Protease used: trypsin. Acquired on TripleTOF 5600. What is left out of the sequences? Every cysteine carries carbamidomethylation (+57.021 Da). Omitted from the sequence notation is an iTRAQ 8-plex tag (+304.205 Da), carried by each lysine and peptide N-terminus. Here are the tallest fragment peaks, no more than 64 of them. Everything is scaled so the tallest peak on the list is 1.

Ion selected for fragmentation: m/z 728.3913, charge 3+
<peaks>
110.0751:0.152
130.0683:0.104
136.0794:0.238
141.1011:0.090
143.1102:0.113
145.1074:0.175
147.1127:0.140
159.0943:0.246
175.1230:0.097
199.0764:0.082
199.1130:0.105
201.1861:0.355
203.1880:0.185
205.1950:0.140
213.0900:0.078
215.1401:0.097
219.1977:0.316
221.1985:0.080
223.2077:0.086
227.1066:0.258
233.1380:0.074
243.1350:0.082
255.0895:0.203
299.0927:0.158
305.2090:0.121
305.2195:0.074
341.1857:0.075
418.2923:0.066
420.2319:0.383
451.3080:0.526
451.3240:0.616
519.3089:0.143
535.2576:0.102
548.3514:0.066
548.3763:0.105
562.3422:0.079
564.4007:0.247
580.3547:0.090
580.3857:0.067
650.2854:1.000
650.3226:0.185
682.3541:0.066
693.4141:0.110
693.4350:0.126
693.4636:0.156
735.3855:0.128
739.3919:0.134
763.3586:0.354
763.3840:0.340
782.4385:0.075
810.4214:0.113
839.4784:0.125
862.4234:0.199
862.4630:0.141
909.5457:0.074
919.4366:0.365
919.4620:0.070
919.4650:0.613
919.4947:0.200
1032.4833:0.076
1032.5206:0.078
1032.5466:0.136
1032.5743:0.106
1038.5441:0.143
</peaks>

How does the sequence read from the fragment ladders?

Precursor record: m/z 728.3913 | charge 3+ | neutral mass 2182.152 Da.

The y-ion series, read from the C-terminus, with a start of 19.018 (water plus a proton):
y1 451.3240: +432.3062 = K(+304.21)
y2 564.4007: +113.0767 = L/I
y3 693.4350: +129.0343 = E
y? 1038.5441: +345.1091 = an unread stretch
Last y -> MH+ (whole peptide): 1144.62 = an unread stretch

b-ion series, N-terminus onward, starting at 1.007 (a proton):
b1 420.2319: +419.2246 = D with the terminal +304.21
b2 535.2576: +115.0257 = D
b3 650.2854: +115.0278 = D
b4 763.3840: +113.0986 = L/I
b5 862.4630: +99.0790 = V
b6 919.4650: +57.0020 = G
b7 1032.5466: +113.0816 = L/I

b 1032.5466 plus y 1038.5441 differs from the neutral mass plus two protons by 113.08 = L/I

The steps fix DDDLVGLL(345.1091 Da)ELK, where a mass stands for residues that they leave open. I and L are not distinguished.

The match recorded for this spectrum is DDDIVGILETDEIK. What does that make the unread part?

Gap 345.1091 -> ETD (345.117)
Its calculated mass is 2182.183 Da, and the precursor gives 2182.152.

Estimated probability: 0.99
Ion assignments:
  305.2090 intact tag
  420.2319 b1
  451.3240 y1
  535.2576 b2
  564.4007 y2
  650.2854 b3
  693.4350 y3
  763.3840 b4
  862.4630 b5
  919.4650 b6
  1032.5466 b7
  1038.5441 y6